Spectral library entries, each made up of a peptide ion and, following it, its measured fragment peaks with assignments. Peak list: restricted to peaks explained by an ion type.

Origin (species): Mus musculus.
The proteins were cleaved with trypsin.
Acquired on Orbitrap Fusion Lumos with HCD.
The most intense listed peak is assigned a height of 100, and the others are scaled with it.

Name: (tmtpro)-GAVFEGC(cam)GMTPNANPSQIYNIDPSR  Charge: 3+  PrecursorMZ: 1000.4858
102.055 5 imm. E
104.053 5 imm. M
120.080 9 imm. F
175.119 15 y1
212.103 22 int(PN)
277.120 7 int(FE)
283.139 9 int(PNA)
295.141 7 int(TPN-18)
313.151 6 int(TPN)
341.194 9 y3-18
359.203 100 y3
362.236 7 b1
397.183 9 int(PNAN)
433.273 19 b2
474.231 9 y4
532.341 42 b3
679.409 33 b4
808.450 21 b5
864.424 17 y7
977.507 14 y8
1082.521 20 b8
1289.648 22 y11
1290.647 31 y11+i
1314.617 10 b10
Posterior probability: 99%

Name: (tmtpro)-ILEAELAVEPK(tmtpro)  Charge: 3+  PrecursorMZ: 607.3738
102.055 11 imm. E
143.118 4 int(AV-28)
171.113 4 int(AV)
201.087 9 int(EA)
201.123 8 int(VE-28)
225.123 3 int(LE-18)
229.119 3 int(VE)
243.134 19 int(LE)
274.690 20 y2(2+)
305.215 6 cleaved tag
418.299 10 b1
451.320 32 y1
531.384 10 b2
548.373 95 y2
659.405 13 y3-18
660.426 26 b3
677.415 9 y3
731.464 25 b4
776.486 6 y4
832.511 3 a5
842.493 3 b5-18
860.506 100 b5
973.588 14 b6
1044.625 13 b7
Posterior probability: 99%

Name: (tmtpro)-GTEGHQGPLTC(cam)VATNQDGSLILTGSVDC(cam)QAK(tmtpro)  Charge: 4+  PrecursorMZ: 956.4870
305.214 21 cleaved tag
451.320 100 y1
457.736 15 b6(2+)
486.248 15 b7(2+)
522.357 71 y2
591.317 24 b9(2+)
632.835 24 b10-18(2+)
633.391 11 y3-17
641.843 12 b10(2+)
650.417 20 y3
721.856 29 b11(2+)
771.388 54 b12(2+)
771.891 62 b12(2+)+i
786.407 36 b5
806.906 54 b13(2+)
807.407 68 b13(2+)+i
810.444 40 y4
848.426 20 b14-18(2+)
848.926 33 b14-17(2+)
857.434 28 b14(2+)
914.458 38 b6
925.473 51 y5
971.488 17 b7
1024.545 13 y6
1035.999 15 b17(2+)
1036.495 23 b17(2+)+i
1064.505 11 b18(2+)
1099.017 46 b19-18(2+)
1108.022 19 b19(2+)
1108.523 31 b19(2+)+i
1156.058 24 b20-17(2+)
1168.598 35 y8
1181.622 16 b9
1269.645 20 y9
1319.672 12 b23-17(2+)
1382.734 14 y10
Posterior probability: 99%

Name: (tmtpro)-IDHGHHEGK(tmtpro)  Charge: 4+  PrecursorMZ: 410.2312
102.055 28 imm. E
110.071 100 imm. H
305.215 31 cleaved tag
310.680 13 y3-17(2+)
418.300 12 b1
451.321 17 y1
456.257 89 y5(2+)
508.339 38 y2
533.326 36 b2
637.385 13 y3
727.406 14 b4
Posterior probability: 99%

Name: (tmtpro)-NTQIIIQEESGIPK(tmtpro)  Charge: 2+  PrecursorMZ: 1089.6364
305.216 10 cleaved tag
419.255 10 b1
451.321 11 y1
520.305 8 b2
548.372 100 y2
648.365 33 b3
733.453 7 a4
761.448 31 b4
874.536 33 b5
1115.670 5 b7
Posterior probability: 99%

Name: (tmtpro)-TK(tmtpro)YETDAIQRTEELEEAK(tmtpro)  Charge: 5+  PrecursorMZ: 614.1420
102.055 22 imm. E
157.134 45 int(AI-28)
185.129 16 int(AI)
217.082 6 int(TD)
226.164 7 y1(2+)
241.082 6 int(EE-18)
259.093 6 int(EE)
261.683 12 y2(2+)
305.215 22 cleaved tag
451.321 96 y1
501.319 9 b3(2+)
522.358 53 y2
565.840 9 b4(2+)
633.392 9 y3-18
651.401 26 y3
673.878 15 b6(2+)
682.378 18 b12(3+)
709.399 9 b7(2+)
725.393 100 b13(3+)
763.088 27 b14(3+)
806.102 41 b15(3+)
849.116 10 b16(3+)
Posterior probability: 99%